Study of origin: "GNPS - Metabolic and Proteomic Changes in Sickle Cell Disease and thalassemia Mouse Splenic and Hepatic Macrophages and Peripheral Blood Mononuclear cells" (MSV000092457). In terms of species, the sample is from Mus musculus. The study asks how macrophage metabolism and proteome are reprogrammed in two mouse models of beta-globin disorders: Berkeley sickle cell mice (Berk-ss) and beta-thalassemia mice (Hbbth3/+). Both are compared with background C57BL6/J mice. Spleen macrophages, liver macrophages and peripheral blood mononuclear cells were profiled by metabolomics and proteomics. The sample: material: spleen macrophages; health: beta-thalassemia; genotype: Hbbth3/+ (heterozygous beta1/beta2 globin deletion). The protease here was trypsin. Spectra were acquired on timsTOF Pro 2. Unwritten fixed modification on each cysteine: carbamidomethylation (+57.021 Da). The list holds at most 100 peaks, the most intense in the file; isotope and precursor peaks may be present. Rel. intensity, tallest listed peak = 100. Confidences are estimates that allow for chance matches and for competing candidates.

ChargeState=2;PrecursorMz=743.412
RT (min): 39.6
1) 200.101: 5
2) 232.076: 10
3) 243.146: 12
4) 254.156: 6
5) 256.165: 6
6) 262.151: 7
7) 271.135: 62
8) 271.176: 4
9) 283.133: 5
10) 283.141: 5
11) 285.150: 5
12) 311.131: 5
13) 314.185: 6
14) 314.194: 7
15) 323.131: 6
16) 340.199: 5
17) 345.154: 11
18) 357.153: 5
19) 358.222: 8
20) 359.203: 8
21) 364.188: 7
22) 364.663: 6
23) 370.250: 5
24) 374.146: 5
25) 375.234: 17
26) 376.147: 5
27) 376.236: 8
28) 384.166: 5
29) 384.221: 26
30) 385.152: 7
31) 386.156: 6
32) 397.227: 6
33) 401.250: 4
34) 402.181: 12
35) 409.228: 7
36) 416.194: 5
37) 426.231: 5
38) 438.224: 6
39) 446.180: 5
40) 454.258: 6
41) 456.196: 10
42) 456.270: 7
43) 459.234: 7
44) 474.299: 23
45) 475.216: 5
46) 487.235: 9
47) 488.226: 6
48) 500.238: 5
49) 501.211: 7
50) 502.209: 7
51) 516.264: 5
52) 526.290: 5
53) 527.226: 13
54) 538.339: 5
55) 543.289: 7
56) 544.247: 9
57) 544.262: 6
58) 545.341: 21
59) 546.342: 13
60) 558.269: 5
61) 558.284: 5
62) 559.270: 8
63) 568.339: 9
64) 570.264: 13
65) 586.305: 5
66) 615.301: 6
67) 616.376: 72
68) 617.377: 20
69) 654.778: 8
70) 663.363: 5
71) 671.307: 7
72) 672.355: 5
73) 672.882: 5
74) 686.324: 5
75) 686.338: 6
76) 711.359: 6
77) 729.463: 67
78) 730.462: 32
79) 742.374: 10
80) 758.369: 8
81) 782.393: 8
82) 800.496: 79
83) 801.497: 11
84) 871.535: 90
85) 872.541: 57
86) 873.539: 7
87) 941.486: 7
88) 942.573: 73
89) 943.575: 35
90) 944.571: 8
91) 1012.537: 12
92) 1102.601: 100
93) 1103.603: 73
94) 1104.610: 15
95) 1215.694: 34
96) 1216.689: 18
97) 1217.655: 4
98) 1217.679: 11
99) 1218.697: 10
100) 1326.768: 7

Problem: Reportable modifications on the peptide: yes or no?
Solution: No modifications to list.

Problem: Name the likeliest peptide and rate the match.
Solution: AAQLCAAALAAVLSR (0.99)

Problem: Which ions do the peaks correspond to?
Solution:
- 200.101: AQ internal
- 232.076: CA internal
- 243.146: a3
- 256.165: AAL internal
- 262.151: y2
- 271.135: b3
- 374.146: CAAA internal
- 375.234: y3
- 376.236: y3 isotope
- 384.221: b4
- 402.181: QLC internal
- 416.194: LCAA internal
- 474.299: y4
- 527.226: b5-NH3
- 543.289: y11-NH3(2+)
- 544.262: b5
- 545.341: y5
- 546.342: y5 isotope
- 615.301: b6
- 616.376: y6
- 617.377: y6 isotope
- 663.363: y13-H2O(2+)
- 686.324: b7
- 729.463: y7
- 730.462: y7 isotope
- 800.496: y8
- 801.497: y8 isotope
- 871.535: y9
- 872.541: y9 isotope
- 873.539: y9 2nd isotope
- 941.486: b10
- 942.573: y10
- 943.575: y10 isotope
- 944.571: y10 2nd isotope
- 1012.537: b11
- 1102.601: y11
- 1103.603: y11 isotope
- 1104.610: y11 2nd isotope
- 1215.694: y12
- 1216.689: y12 isotope